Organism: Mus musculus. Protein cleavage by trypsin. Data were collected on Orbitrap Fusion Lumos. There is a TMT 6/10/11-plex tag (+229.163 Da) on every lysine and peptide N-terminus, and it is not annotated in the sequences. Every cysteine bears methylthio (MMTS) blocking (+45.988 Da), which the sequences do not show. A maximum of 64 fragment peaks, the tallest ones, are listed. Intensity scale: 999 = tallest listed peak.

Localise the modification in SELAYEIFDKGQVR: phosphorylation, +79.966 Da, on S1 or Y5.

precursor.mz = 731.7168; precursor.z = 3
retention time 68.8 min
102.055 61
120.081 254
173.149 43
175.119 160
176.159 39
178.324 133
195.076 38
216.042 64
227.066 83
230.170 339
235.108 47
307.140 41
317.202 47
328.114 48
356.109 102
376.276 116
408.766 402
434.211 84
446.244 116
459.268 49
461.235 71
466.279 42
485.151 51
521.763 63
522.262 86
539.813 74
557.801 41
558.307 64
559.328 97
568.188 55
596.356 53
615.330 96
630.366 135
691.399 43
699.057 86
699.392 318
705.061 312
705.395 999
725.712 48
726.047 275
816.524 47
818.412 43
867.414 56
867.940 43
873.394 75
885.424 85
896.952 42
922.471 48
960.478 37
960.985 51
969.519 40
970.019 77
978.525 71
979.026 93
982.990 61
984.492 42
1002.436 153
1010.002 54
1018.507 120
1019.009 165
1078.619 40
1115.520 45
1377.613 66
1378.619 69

Ion(s) b2 at 446.244, b3 at 559.328 and b4 at 630.366: match for Y5, no match for S1. The position is Y5, as in SELAY[+79.9663]EIFDKGQVR.

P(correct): 0.99
Identified fragments: 102.055 Imm-E; 120.081 Imm-F; 175.119 y1; 216.042 Imm-Y(ph); 230.170 whole tag; 317.202 b1; 408.766 y5++; 446.244 b2; 459.268 y4; 466.279 y6++; 539.813 y7++; 559.328 b3; 596.356 y8++; 630.366 b4; 699.057 precursor-H3PO4+++; 725.712 precursor-H2O+++; 726.047 precursor-NH3+++; 816.524 y5; 867.940 b10++; 873.394 b5; 960.478 b12++; 960.985 b12++ isotope; 1002.436 b6; 1078.619 y7; 1115.520 b7; 1377.613 b9; 1378.619 b9 isotope